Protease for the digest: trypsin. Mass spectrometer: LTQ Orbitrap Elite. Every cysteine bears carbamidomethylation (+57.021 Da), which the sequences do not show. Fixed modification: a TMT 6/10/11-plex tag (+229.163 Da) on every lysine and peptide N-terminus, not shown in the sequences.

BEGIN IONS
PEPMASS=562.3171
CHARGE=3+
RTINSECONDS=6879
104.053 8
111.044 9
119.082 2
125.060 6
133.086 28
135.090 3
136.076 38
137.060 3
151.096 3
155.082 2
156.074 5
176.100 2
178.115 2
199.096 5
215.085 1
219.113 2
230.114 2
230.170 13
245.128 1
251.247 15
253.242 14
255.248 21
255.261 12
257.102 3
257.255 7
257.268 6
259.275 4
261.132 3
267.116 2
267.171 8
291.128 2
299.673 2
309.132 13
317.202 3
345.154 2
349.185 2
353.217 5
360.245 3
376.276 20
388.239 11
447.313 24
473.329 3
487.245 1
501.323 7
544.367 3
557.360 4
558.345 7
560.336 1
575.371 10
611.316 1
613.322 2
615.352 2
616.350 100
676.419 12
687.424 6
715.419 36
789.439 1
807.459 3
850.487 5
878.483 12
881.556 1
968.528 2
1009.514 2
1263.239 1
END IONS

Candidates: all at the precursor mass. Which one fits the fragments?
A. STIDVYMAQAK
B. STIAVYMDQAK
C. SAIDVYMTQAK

C

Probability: 0.99
Interpreted peaks: imm. M (104.053) | imm. Y (136.076) | internal TQ (230.114) | intact tag (230.170) | b1 (317.202) | a2 (360.245) | y1 (376.276) | b2 (388.239) | y2 (447.313) | a3 (473.329) | b3 (501.323) | y3-H2O (557.360) | y3-NH3 (558.345) | y3 (575.371) | b4 (616.350) | y4 (676.419) | a5 (687.424) | b5 (715.419) | y5 (807.459) | a6 (850.487) | b6 (878.483) | b7 (1009.514)